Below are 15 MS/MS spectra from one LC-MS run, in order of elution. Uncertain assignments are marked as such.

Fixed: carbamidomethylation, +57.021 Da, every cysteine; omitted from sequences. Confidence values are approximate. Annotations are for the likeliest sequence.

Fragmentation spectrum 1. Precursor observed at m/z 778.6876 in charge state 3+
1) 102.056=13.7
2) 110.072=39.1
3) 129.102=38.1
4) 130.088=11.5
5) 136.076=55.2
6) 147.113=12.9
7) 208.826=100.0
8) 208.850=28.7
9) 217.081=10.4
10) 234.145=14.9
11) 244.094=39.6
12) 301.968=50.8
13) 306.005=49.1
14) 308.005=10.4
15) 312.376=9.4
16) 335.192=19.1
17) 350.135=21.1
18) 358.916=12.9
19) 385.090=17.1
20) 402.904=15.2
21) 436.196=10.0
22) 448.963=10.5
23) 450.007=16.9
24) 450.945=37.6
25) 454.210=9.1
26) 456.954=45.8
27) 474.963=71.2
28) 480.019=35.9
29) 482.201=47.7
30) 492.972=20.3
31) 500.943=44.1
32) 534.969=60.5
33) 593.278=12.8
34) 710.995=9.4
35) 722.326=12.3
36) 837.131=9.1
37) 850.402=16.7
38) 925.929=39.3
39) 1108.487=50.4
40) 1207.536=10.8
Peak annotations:
y1 +K: 147.11
y2 +S: 234.15
y3 +T: 335.19
y5 +EE: 593.28
y6 +E: 722.33
y17 2+: 925.93
b2 +DQ: 244.09
b4 +TH: 482.20
y1-H2O: 129.10
y1-NH3: 130.09
b12-NH3: 1207.54
immonium E: 102.06
immonium H: 110.07
ID: DQTHPSSSIAAEEEKEEETSK via the M+2 peak
Certainty: 0.90
Modifications: none
Theoretical neutral mass: 2331.0350 Da
Bond coverage: 7 of 20
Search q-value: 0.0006

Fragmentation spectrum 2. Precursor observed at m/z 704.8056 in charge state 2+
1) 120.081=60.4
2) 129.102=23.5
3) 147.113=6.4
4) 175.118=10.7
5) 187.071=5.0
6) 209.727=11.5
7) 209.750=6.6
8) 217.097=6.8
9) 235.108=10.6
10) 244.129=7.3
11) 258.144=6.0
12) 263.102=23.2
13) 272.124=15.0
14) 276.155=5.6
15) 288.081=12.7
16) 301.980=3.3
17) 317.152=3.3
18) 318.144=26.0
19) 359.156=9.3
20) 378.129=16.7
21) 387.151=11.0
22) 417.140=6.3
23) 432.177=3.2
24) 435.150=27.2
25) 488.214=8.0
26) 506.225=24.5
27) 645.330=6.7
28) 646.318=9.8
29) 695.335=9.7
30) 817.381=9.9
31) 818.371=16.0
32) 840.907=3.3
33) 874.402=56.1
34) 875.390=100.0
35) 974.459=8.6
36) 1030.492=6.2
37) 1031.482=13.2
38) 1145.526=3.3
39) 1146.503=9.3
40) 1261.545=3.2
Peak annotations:
y1 +R: 175.12
y5: 646.32
y7 +GD: 818.37
y8 +G: 875.39
y9 +V: 974.46
y10 +G: 1031.48
y11 +D: 1146.50
y12 +D: 1261.55
b2 +FD: 263.10
b3 +D: 378.13
b4 +G: 435.15
b4-H2O: 417.14
a2: 235.11
internal DGV: 272.12
internal DDG: 288.08
internal DDGV: 387.15
immonium F: 120.08
ID: FDDGVGGDN[Deamidated]EVQR
Certainty: 0.65
Other candidates: FDDGVGGDNEVQ[Deamidated]R 0.30
The fragments leave the site open.
Species: Arabidopsis thaliana

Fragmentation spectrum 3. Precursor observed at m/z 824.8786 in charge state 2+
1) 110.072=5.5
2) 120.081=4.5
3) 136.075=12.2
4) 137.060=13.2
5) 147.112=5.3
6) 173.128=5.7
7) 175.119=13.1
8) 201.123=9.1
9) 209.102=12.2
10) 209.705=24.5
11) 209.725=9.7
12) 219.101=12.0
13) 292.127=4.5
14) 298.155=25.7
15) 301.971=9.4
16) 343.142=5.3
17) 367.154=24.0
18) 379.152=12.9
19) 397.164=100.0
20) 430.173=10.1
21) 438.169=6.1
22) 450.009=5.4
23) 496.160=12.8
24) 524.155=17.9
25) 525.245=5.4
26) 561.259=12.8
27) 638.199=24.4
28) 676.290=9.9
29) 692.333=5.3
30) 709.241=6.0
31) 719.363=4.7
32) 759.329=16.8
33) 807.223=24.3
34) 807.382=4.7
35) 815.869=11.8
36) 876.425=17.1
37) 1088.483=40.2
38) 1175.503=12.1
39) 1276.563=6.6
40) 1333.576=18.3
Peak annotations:
y1 +R: 175.12
y6: 676.29
y11: 1175.50
y12 +T: 1276.56
y13 +G: 1333.58
b5: 561.26
b10: 1088.48
y14-H2O 2+: 759.33
b2-H2O: 298.16
p-H2O 2+: 815.87
ID: IW[Oxidation]GTSPDSIDAAEDR
Certainty: 0.75

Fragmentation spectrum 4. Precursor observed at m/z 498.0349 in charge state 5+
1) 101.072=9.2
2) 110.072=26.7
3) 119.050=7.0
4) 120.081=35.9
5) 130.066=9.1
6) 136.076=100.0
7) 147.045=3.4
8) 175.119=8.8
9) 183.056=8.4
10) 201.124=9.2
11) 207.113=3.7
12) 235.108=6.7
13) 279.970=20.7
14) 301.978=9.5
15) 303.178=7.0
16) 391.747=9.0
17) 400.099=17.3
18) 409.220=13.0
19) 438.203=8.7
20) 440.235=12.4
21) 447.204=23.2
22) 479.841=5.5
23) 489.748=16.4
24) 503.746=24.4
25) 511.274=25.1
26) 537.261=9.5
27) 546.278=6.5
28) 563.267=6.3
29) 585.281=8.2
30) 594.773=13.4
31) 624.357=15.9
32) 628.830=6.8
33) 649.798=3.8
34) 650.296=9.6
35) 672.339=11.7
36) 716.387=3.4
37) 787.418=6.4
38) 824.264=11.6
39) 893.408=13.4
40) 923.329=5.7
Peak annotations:
y1 +R: 175.12
y2 +Q: 303.18
y3 +H: 440.24
y4 +A: 511.27
y5 +L: 624.36
y6 +Y: 787.42
y9 2+ +GDN: 537.26
y10 2+ +N[Deamidated]: 594.77
b5: 563.27
b8 +WSG: 893.41
b8 2+: 447.20
b9 2+ +L: 503.75
b10 2+ +Y: 585.28
y11-H2O 2+: 649.80
y11-NH3 2+: 650.30
b8-H2O 2+: 438.20
immonium Q: 101.07
immonium H: 110.07
immonium Y: 136.08
ID: HRGPDWSGLYQN[Deamidated]GDNYLAHQR via the M+1 peak
Certainty: 0.85
Modifications: deamidation on N12
Theoretical neutral mass: 2484.1319 Da
Bond coverage: 12 of 20

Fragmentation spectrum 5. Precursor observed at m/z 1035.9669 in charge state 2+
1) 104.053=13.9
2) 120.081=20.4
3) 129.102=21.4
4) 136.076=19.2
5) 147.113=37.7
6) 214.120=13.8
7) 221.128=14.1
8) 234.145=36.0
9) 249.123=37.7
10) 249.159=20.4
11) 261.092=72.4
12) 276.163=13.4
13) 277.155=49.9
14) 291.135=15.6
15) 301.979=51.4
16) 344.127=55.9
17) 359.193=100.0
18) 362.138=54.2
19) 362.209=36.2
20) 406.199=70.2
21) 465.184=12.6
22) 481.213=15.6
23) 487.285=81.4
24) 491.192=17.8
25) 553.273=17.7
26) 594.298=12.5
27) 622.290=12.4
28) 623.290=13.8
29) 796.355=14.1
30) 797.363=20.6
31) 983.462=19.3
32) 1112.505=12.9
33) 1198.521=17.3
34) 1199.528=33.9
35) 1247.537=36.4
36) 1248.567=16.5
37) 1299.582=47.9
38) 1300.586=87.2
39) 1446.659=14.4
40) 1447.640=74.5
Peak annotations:
y1 +K: 147.11
y3 +PD: 359.19
y5 +GH: 553.27
y7 +NE: 796.36
y11: 1198.52
y12 +T: 1299.58
y13 +F: 1446.66
b2 +ME: 261.09
b3 +T: 362.14
b5 +FL: 622.29
y1-H2O: 129.10
b3-H2O: 344.13
b4-H2O: 491.19
a5: 594.30
internal TFL: 362.21
immonium M: 104.05
immonium F: 120.08
b5 iso1: 623.29
y7 iso1: 797.36
y11 iso1: 1199.53
y12 iso1: 1300.59
ID: METFLFTSESVNEGHPDK via the M+3 peak
Certainty: 0.55
Other candidates: METFLFTSESVN[Deamidated]EGHPDK via the M+2 peak 0.35
Deamidation and a 13C precursor both add about 1 Da.

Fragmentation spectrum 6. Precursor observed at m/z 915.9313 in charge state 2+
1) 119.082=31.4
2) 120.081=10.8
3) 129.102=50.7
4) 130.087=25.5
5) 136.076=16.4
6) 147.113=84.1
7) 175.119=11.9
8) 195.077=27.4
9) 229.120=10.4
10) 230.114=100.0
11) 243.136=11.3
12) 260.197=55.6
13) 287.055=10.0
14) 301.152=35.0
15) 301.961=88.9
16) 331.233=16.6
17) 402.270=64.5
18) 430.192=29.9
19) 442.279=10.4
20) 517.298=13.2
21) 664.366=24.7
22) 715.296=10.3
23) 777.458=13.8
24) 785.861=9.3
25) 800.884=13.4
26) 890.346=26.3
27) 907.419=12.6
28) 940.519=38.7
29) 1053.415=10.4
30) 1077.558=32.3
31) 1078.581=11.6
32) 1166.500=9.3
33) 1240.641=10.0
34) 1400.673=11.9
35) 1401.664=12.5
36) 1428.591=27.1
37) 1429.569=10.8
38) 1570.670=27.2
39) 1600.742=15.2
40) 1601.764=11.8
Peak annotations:
y1 +K: 147.11
y2 +I: 260.20
y3 +A: 331.23
y4 +A: 402.27
y5 +D: 517.30
y6 +F: 664.37
y7 +L: 777.46
y8 +Y: 940.52
y9 +H: 1077.56
y10 +Y: 1240.64
y11 +C: 1400.67
y13 +AE: 1600.74
y13 2+: 800.88
b2 +TQ: 230.11
b3 +A: 301.15
b4 +E: 430.19
b7 +CYH: 890.35
b8 +Y: 1053.42
b9 +L: 1166.50
b11 +FD: 1428.59
b13 +AA: 1570.67
y1-H2O: 129.10
y1-NH3: 130.09
immonium F: 120.08
immonium Y: 136.08
ID: TQAECYHYLFDAAIK via the M+1 peak
Certainty: 0.99
Modifications: only the fixed ones
Theoretical neutral mass: 1828.8454 Da
Bond coverage: 13 of 14
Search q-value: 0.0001

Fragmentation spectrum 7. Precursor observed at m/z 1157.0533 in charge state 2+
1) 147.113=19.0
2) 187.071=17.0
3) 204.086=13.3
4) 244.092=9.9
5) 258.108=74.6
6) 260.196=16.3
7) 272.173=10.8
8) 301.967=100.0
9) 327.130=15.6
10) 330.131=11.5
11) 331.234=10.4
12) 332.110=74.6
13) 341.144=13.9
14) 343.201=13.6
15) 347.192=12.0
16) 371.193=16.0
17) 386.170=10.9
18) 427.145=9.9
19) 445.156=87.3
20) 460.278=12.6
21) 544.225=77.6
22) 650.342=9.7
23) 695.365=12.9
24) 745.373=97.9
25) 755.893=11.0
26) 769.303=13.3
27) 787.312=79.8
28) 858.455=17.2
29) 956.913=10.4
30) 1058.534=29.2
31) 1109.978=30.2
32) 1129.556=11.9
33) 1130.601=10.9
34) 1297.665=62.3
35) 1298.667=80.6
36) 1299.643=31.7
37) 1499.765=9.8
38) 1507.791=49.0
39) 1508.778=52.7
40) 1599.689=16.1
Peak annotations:
y1 +K: 147.11
y2 +I: 260.20
y3 +A: 331.23
y4 +E: 460.28
y13: 1599.69
b2 +GE: 187.07
b3 +A: 258.11
b4 +I: 371.19
a4: 343.20
ID: GEAIQTIDM[Oxidation]N[Deamidated]QDNYLEEAIK via the M+1 peak
Certainty: 0.30
Other candidates: GEAIQTIDM[Oxidation]NQDN[Deamidated]YLEEAIK via the M+1 peak 0.30; GEAIQTIDM[Oxidation]NQDNYLEEAIK via the M+2 peak 0.20; GEAIQTIDM[Oxidation]NQ[Deamidated]DNYLEEAIK via the M+1 peak 0.05
Deamidation and a 13C precursor both add about 1 Da.

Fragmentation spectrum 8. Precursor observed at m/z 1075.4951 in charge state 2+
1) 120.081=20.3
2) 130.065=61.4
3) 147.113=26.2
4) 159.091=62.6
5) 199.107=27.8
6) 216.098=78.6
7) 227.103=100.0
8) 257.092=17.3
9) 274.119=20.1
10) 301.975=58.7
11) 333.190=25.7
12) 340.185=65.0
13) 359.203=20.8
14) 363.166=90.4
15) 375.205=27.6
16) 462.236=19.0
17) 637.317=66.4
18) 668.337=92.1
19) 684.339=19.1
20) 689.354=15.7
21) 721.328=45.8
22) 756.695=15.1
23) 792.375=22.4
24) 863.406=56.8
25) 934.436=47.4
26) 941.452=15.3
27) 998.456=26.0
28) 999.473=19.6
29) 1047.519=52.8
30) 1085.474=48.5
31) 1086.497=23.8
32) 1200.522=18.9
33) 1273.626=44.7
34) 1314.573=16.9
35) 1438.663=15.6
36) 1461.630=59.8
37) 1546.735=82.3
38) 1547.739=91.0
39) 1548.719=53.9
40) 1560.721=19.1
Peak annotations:
y8: 998.46
y9 +S: 1085.47
y10 +N[Deamidated]: 1200.52
y11 +N: 1314.57
y12 +F: 1461.63
y13 +V: 1560.72
b2 +SQ: 216.10
b3 +F: 363.17
b4 +V: 462.24
b6 +QV: 689.35
internal QFV: 375.21
immonium F: 120.08
ID: SQFVQVFNN[Deamidated]SPDETAYFR
Certainty: 0.98
Modifications: deamidation on N9
Theoretical neutral mass: 2148.9752 Da
Bond coverage: 9 of 17
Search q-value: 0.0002

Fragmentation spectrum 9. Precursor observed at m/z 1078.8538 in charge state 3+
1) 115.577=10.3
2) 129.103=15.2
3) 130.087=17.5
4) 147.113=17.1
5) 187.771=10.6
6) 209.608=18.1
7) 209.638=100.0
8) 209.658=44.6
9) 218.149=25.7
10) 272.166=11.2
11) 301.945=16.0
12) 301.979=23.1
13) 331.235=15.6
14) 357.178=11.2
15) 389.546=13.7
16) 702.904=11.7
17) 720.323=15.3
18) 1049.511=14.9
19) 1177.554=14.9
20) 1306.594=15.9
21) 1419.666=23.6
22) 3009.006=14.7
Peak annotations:
y1 +K: 147.11
y2 +A: 218.15
y3 +I: 331.24
y10: 1177.55
y11 +E: 1306.59
y12 +L: 1419.67
y1-H2O: 129.10
y1-NH3: 130.09
ID: MLQGPDGDITITNDGATILEQM[Oxidation]DVDNQIAK via the M+2 peak
Certainty: 0.55

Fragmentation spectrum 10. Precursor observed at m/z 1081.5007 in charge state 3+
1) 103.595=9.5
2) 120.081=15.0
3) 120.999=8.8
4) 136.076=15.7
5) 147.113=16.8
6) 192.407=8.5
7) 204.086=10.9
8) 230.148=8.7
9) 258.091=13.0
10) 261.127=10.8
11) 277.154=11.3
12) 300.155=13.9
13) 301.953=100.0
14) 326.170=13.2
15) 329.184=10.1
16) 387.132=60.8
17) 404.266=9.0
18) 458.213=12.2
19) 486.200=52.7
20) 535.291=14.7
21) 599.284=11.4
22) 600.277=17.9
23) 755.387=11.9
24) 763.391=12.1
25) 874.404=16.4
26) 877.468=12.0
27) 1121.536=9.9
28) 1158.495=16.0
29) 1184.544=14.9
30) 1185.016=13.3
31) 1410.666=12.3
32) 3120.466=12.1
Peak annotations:
y1 +K: 147.11
y6: 755.39
b2 +CP: 258.09
b3 +E: 387.13
b4 +V: 486.20
b5 +L: 599.28
b7 +FQ: 874.40
y2-NH3: 261.13
internal PEV: 326.17
immonium F: 120.08
immonium Y: 136.08
ID: CPEVLFQPSM[Oxidation]IGMENPGIHETTYNSIMK via the M+3 peak
Certainty: 0.35
Other candidates: CPEVLFQPSMIGM[Oxidation]ENPGIHETTYNSIMK via the M+3 peak 0.35; CPEVLFQPSMIGMENPGIHETTYN[Deamidated]SIM[Oxidation]K via the M+2 peak 0.10

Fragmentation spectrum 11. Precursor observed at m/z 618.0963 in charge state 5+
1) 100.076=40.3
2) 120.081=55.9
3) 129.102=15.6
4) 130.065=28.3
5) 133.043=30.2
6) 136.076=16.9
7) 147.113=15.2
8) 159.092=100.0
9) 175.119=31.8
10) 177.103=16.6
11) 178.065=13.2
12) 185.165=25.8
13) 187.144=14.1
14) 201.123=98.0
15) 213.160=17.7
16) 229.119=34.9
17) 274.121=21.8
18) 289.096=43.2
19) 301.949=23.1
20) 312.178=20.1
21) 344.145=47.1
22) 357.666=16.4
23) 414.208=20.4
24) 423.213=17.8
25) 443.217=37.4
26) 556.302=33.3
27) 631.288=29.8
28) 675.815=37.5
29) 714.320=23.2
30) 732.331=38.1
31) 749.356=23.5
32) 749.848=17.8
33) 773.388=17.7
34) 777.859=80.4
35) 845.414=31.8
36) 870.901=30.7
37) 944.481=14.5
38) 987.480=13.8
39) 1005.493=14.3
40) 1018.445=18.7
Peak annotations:
y1 +R: 175.12
y2 +H: 312.18
y3 +M: 443.22
y4 +L: 556.30
y11 2+: 675.82
y12 2+ +F: 749.36
y13 2+ +G: 777.86
y14 2+ +W: 870.90
b6: 631.29
b7 +T: 732.33
b8 +L: 845.41
b8 2+: 423.21
b9 +V: 944.48
b7-H2O: 714.32
b7-H2O 2+: 357.67
b8-H2O 2+: 414.21
a1: 133.04
internal LV-CO: 185.17
internal LV: 213.16
internal IC: 274.12
internal CQ: 289.10
immonium F: 120.08
immonium W: 159.09
ID: CKDVGATLVICQWGFDDEANHLLMHR via the M+1 peak
Certainty: 0.90
Modifications: only the fixed ones
Theoretical neutral mass: 3084.4368 Da
Bond coverage: 12 of 25
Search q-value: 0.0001

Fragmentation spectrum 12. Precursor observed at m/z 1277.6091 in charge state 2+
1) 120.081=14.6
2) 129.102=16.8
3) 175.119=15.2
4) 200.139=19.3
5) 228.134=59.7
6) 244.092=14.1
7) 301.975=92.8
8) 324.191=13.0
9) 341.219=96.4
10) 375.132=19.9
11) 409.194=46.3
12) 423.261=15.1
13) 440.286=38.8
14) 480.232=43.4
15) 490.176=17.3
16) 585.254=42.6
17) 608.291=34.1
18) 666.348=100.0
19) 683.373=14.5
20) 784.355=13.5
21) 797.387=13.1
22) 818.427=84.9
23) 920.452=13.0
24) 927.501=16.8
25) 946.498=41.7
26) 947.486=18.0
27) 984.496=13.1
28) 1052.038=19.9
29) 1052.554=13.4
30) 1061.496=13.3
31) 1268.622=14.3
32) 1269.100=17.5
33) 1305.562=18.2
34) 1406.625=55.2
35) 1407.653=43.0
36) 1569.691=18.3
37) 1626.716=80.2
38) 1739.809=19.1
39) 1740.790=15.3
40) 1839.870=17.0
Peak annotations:
y3 +MMK: 409.19
y4 +A: 480.23
y5 +Q: 608.29
y7 +PL: 818.43
y12: 1406.63
y13 +Y: 1569.69
y14 +G: 1626.72
y15 +L: 1739.81
b2 +QV: 228.13
b3 +L: 341.22
b4 +V: 440.29
b6 +NE: 683.37
b8 +ML: 927.50
y1-H2O: 129.10
b3-NH3: 324.19
b4-NH3: 423.26
b6-NH3: 666.35
b7-NH3: 797.39
a2: 200.14
internal NE: 244.09
internal NEM: 375.13
ID: QVLVNEMLGYTDENEPLQAMMK via the M+1 peak
Certainty: 0.99
Modifications: none
Theoretical neutral mass: 2552.1961 Da
Bond coverage: 12 of 21
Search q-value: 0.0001

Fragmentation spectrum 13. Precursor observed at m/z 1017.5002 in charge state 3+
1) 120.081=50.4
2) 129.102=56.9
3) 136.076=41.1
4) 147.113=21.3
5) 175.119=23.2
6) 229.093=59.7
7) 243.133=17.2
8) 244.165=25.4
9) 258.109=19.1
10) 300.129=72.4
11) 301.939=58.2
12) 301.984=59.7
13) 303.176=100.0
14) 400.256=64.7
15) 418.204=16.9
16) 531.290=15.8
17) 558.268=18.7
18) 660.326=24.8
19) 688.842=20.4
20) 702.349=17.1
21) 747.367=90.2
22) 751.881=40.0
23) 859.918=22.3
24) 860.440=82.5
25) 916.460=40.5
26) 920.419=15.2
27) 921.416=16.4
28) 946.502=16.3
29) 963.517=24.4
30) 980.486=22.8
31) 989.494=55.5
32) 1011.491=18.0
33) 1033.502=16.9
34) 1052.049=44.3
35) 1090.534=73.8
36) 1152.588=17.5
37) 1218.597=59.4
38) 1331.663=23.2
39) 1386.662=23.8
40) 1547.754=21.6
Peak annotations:
y1 +R: 175.12
y2 +Q: 303.18
y3 +D: 418.20
y4 +L: 531.29
y5 +E: 660.33
y6 +S: 747.37
y7 +I: 860.44
y8 +E: 989.49
y9 +T: 1090.53
y10 +Q: 1218.60
y11 +L: 1331.66
y13 +SE: 1547.75
b13 2+: 702.35
b14 2+ +V: 751.88
b16 2+ +SE: 859.92
b17 2+ +L: 916.46
b18 2+ +Q: 980.49
b13-NH3: 1386.66
p-NH3 3+: 1011.49
internal EL: 243.13
immonium F: 120.08
ID: FKESTDLSHSTGLVSELQTEISELDQR via the M+1 peak
Certainty: 0.98
Modifications: none
Theoretical neutral mass: 3048.4888 Da
Bond coverage: 13 of 26
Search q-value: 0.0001

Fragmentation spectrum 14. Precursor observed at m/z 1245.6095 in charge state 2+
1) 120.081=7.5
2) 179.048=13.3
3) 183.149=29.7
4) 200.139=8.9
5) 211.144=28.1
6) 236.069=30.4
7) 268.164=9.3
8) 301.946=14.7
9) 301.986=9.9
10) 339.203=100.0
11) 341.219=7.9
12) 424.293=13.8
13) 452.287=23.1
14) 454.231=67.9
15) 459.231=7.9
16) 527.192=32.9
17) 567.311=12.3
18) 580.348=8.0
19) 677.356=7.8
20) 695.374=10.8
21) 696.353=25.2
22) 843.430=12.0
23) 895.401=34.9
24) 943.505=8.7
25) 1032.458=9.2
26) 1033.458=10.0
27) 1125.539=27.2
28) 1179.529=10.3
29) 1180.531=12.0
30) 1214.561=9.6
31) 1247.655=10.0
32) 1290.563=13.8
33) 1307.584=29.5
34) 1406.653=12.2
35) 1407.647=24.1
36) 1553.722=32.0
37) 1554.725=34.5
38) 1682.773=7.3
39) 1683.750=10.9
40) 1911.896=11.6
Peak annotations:
y1 +C: 179.05
y2 +G: 236.07
y5 +YGA: 527.19
y9: 895.40
y10 +H: 1032.46
y11 +F: 1179.53
y12 +Q: 1307.58
y13 +V: 1406.65
y14 +F: 1553.72
y15 +E: 1682.77
b4: 339.20
b5 +L: 452.29
b6 +Q: 580.35
b7 +D: 695.37
y12-NH3: 1290.56
b7-H2O: 677.36
a5: 424.29
internal LP-CO: 183.15
internal LP: 211.14
internal GLP: 268.16
internal PLQD: 454.23
internal PLQDL: 567.31
internal PLQDLE: 696.35
immonium F: 120.08
y10 iso1: 1033.46
y11 iso1: 1180.53
y14 iso1: 1554.73
ID: AGLPLQDLEFVQFHPTGIYGAGC
Certainty: 0.98
Modifications: only the fixed ones
Theoretical neutral mass: 2489.2049 Da
Bond coverage: 14 of 22
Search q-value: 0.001

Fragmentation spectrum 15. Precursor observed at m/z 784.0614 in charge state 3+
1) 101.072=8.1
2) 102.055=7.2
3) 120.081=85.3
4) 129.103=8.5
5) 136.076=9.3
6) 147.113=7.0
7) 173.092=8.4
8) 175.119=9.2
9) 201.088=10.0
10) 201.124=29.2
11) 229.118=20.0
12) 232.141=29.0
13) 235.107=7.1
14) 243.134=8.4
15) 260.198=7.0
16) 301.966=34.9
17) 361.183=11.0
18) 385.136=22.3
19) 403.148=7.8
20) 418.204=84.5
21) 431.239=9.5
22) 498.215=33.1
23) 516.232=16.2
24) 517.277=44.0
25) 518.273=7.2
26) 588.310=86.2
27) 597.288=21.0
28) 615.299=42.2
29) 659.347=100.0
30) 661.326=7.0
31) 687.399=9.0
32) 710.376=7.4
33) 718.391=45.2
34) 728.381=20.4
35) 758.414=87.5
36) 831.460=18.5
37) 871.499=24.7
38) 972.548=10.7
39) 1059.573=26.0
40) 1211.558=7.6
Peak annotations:
y1 +R: 175.12
y2 +G: 232.14
y3 +E: 361.18
y4 +G: 418.20
y5 +V: 517.28
y6 +A: 588.31
y7 +A: 659.35
y8 +V: 758.41
y9 +I: 871.50
y10 +T: 972.55
y11 +S: 1059.57
b2 +EA: 201.09
b4 +SD: 403.15
b5 +L: 516.23
b6 +V: 615.30
b7 +L: 728.38
b4-H2O: 385.14
b5-H2O: 498.22
b6-H2O: 597.29
b7-H2O: 710.38
a1: 102.06
a2: 173.09
internal DL-CO: 201.12
internal DL: 229.12
internal FS: 235.11
immonium F: 120.08
ID: EASDLVLADDNFSTIVAAVGEGR via the M+1 peak
Certainty: 0.98
Modifications: none
Theoretical neutral mass: 2348.1496 Da
Bond coverage: 16 of 22
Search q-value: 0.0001

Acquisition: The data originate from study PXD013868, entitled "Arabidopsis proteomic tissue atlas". The sample is from Arabidopsis thaliana. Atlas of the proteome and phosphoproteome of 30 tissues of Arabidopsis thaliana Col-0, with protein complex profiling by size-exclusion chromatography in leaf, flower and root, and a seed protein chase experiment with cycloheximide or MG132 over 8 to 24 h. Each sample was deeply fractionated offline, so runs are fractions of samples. Sample conditions: strain: Columbia-0; genotype: wild type. Digestion protease: trypsin. Spectra were acquired by HCD fragmentation; the instrument was Q Exactive HF.